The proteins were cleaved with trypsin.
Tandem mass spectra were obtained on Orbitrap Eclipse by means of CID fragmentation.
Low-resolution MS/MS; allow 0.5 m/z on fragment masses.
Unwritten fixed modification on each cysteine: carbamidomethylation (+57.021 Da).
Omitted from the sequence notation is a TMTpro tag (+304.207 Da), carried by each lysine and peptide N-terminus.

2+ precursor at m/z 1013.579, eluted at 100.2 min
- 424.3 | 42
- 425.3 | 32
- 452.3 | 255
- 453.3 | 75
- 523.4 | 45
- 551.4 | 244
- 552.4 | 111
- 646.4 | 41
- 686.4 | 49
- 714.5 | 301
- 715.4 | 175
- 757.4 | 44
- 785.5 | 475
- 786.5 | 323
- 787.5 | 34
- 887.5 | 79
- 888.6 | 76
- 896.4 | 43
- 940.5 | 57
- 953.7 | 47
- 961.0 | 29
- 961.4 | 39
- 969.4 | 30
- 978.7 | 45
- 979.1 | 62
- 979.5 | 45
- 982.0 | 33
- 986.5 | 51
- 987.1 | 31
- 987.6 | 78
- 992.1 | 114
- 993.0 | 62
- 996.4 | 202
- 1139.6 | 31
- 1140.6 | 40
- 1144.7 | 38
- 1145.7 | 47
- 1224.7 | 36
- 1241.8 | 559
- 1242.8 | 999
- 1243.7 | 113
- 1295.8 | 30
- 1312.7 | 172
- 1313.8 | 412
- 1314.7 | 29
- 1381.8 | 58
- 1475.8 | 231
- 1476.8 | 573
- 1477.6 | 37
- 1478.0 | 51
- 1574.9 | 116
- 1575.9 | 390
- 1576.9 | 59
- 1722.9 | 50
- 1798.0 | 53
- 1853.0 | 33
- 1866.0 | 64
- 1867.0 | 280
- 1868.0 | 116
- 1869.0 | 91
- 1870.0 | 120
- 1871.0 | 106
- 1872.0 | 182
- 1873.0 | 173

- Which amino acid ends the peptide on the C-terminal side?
  Arginine, R.

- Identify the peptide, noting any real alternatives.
  FVYAPGTVGAITWLAR, probability 0.99

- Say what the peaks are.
  424.3 a1+
452.3 b1+
453.3 b1+ 13C
523.4 a2+
551.4 b2+
552.4 b2+ 13C
646.4 y5+
686.4 a3+
714.5 b3+
715.4 b3+ 13C
757.4 a4+
785.5 b4+
887.5 y8+
986.5 y9+
1139.6 b8+
1144.7 y11+
1224.7 y12-NH3+
1241.8 y12+
1295.8 y13-NH3+
1312.7 y13+
1475.8 y14+
1574.9 y15+

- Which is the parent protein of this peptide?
  Protein containing aminopeptidase domain (KY5_0152c, A0A291Q0F9), residues 211 to 226.

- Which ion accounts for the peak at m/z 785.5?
  Ion: b4+. m/z: 785.5. Corresponds to the first 4 residues (FVYA), charge 1+.

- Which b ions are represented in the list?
  b1, b2, b3, b4 and b8.

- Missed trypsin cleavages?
  None were missed.